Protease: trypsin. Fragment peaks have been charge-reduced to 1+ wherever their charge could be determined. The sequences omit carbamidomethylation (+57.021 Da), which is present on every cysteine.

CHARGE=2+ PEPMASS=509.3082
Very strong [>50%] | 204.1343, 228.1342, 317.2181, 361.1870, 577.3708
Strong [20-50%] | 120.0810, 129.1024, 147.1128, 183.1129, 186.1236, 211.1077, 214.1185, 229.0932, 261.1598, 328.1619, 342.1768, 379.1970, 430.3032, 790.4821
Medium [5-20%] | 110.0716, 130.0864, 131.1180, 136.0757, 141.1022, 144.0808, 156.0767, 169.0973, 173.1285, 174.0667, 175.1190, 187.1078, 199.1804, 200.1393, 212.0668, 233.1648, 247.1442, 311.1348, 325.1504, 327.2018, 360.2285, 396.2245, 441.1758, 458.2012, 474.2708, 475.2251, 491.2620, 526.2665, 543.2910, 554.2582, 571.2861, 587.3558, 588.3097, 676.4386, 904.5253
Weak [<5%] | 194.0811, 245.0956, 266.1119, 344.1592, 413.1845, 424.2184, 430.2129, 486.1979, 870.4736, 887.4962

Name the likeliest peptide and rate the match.
1. LNNVFIIGK	99%

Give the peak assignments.
147.1128 = y1; 204.1343 = y2; 317.2181 = y3; 430.3032 = y4; 577.3708 = y5; 676.4386 = y6; 790.4821 = y7; 904.5253 = y8; 228.1342 = b2; 342.1768 = b3; 588.3097 = b5; 129.1024 = y1-H2O; 130.0864 = y1-NH3; 186.1236 = y2-H2O; 187.1078 = y2-NH3; 887.4962 = y8-NH3; 211.1077 = b2-NH3; 325.1504 = b3-NH3; 424.2184 = b4-NH3; 571.2861 = b5-NH3; 200.1393 = a2; 214.1185 = int(NV); 229.0932 = int(NN); 233.1648 = int(FI-CO); 247.1442 = int(VF); 261.1598 = int(FI); 328.1619 = int(NNV); 360.2285 = int(VFI); 361.1870 = int(NVF); 474.2708 = int(NVFI); 120.0810 = imm(F)

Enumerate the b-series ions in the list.
b2, b3 and b5.

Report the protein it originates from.
Small ribosomal subunit protein eS4 (RpS4, Q95V34, Spodoptera frugiperda), residues 222 to 230 (other genes whose proteins hold it: 2).

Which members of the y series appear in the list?
y1, y2, y3, y4, y5, y6, y7 and y8.

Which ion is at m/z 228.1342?
Peak at m/z 228.1342, assigned b2: the first 2 residues (LN), charge 1+.